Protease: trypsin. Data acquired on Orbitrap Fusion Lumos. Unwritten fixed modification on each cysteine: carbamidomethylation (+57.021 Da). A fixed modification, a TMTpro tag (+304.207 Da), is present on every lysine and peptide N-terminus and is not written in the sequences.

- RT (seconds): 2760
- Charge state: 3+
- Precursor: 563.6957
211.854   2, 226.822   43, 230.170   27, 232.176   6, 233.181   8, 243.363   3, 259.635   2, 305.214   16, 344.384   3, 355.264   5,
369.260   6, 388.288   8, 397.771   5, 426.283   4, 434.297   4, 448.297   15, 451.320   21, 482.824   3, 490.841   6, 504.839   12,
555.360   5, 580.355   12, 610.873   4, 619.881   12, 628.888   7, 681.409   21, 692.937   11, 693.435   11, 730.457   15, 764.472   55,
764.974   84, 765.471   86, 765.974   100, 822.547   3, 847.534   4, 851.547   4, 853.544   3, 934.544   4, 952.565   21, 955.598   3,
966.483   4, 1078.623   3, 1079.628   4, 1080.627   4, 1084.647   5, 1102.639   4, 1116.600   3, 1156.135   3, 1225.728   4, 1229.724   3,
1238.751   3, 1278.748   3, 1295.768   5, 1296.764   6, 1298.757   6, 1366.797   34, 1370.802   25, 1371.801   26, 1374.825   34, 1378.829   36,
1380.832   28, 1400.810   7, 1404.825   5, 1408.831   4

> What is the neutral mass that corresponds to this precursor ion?
By the relation M = (m/z − 1.00728) × 3, M is 1688.065 Da.

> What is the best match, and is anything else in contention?
#1 KGTLTEK (prob. 0.99)

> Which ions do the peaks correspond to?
{"y1": 451.32, "y2": 580.36, "y3": 681.41, "y6": 952.57, "b1^2": 369.26, "b2^2": 397.77, "b3^2": 448.30, "b4^2": 504.84, "b5^2": 555.36, "b6": 1238.75, "b6^2": 619.88, "y1-NH3": 434.30, "y6-H2O": 934.54, "b6-H2O^2": 610.87, "whole tag": 305.21}

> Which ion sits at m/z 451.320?
m/z 451.320 is labelled y1, which refers to the last residue (K), charge 1+.

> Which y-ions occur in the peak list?
y1, y2, y3 and y6.